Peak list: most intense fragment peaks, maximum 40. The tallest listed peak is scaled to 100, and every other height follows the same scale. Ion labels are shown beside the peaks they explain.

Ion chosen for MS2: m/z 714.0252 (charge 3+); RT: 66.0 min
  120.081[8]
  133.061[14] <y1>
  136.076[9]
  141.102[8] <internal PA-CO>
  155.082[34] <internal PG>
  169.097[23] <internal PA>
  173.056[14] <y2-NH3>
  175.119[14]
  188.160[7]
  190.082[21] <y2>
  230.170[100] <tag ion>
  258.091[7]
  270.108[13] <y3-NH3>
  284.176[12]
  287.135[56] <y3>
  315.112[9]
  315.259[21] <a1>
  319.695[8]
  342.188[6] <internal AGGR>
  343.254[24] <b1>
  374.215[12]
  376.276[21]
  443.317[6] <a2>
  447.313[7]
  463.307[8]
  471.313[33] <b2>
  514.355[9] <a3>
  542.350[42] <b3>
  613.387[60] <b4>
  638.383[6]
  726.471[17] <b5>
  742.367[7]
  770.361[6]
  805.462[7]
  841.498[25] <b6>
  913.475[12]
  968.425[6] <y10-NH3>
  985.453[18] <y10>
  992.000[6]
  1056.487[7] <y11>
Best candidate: (tmt)-LQAALDNEAGGRPAMEPGN (99%)
Modifications: a TMT 6/10/11-plex tag on the N-terminus
Calculated monoisotopic mass: 2139.0582 Da
From protein: Heterogeneous nuclear ribonucleoprotein U (Hnrnpu, Q8VEK3)
Position in protein: 38-56
Taxon: Mus musculus
Specificity: one end was not made by the enzyme
Order not fixed by the main ion series: N7-E8, G10-E16

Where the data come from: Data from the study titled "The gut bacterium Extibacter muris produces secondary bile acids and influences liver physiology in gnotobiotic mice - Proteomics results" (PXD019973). Sample: Mus musculus. Sample details: material: liver. Protein digestion was performed with trypsin. The mass spectrometer was Q Exactive HF.